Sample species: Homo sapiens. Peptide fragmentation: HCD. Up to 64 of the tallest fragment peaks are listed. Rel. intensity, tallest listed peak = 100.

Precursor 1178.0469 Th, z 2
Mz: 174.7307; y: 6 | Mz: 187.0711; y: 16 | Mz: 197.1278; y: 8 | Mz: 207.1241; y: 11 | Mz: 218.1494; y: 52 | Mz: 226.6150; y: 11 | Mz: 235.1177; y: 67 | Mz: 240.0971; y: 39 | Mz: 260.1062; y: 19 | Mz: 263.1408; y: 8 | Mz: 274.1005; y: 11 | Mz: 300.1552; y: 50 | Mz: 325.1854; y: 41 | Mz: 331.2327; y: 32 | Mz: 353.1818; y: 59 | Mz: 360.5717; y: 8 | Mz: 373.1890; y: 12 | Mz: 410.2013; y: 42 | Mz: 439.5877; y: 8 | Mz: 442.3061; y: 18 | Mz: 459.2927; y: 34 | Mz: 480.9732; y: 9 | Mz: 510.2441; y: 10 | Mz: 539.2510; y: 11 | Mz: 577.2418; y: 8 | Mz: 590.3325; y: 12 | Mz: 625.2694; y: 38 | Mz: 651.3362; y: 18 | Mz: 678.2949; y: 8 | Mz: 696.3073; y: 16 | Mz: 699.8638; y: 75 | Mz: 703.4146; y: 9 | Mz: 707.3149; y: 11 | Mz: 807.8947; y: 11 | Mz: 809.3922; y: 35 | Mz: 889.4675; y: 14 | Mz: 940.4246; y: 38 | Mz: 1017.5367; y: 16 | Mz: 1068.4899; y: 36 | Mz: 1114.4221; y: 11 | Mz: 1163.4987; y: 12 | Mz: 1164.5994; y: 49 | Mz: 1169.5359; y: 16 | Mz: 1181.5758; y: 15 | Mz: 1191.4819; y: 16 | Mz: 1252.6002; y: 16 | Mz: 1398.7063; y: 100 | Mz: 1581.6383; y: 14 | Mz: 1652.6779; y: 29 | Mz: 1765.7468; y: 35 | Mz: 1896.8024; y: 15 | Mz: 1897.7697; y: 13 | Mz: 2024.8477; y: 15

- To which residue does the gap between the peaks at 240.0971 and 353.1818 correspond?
  With a residue mass of 113.0841, leucine or isoleucine (L/I) matches the gap of 113.0847.

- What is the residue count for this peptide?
  21 residues.

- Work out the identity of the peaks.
  187.0711 -> int GE, 207.1241 -> int PH-CO, 218.1494 -> y2, 235.1177 -> int PH, 240.0971 -> b2, 260.1062 -> int MQ, 274.1005 -> int GES, 300.1552 -> int IGE, 325.1854 -> a3, 331.2327 -> y3, 353.1818 -> b3, 373.1890 -> int LMQ, 410.2013 -> b4, 459.2927 -> y4, 510.2441 -> int PHFQ, 539.2510 -> b5, 590.3325 -> y5, 625.2694 -> int PHFQD, 651.3362 -> y11 2+, 696.3073 -> int PHFQDA, 699.8638 -> y12 2+, 703.4146 -> y6, 807.8947 -> y14 2+, 889.4675 -> y8, 1017.5367 -> y9, 1163.4987 -> a11, 1164.5994 -> y10, 1169.5359 -> p-NH3 2+, 1191.4819 -> b11, 1398.7063 -> y12, 1581.6383 -> b14, 1652.6779 -> b15, 1765.7468 -> b16, 1896.8024 -> b17, 2024.8477 -> b18

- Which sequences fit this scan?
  {"[Gln->pyro-Glu]-QQIGESDTDPHFQDALMQLAK": "99%"}

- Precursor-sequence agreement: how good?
  The error is -2.4 ppm, given a calculated m/z of 1178.0497.

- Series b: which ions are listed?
  b2, b3, b4, b5, b11, b14, b15, b16, b17 and b18.

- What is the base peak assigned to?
  You are looking at y12 at m/z 1398.7063, which corresponds to the last 12 residues (PHFQDALMQLAK), charge 1+.

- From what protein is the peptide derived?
  Talin-1 (TLN1, Q9Y490), residues 653 to 673.